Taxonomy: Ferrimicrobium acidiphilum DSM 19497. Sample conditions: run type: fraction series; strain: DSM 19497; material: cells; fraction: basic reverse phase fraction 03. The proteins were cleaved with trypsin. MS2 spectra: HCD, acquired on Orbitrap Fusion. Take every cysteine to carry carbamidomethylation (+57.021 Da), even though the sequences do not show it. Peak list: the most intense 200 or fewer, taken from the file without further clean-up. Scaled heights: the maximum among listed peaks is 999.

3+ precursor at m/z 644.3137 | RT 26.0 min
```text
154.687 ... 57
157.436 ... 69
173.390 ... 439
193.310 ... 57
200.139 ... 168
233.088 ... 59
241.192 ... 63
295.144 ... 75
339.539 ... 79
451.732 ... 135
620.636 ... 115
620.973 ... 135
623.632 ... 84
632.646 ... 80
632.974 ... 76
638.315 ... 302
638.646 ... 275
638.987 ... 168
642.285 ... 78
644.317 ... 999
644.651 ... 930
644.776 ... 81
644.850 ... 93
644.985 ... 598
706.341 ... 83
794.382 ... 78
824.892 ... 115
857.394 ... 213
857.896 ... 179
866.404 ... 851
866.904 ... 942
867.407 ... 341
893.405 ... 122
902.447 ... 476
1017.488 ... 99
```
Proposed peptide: AKGSADDELAAFDRAEHK, 0.60
Precursor neutral mass: 1929.919 Da
Fragment matches:
y7	902.45
y7++	451.73
y14++	794.38
y16++	866.40
y17+++	620.64
b2	200.14
y16-H2O++	857.39
prec-H2O+++	638.32
prec+++	644.32
y17+++ iso1	620.97
prec-H2O+++ iso1	638.65
prec+++ iso1	644.65
prec+++ iso2	644.99
y16-H2O++ iso1	857.90
y16++ iso1	866.90
y16++ iso2	867.41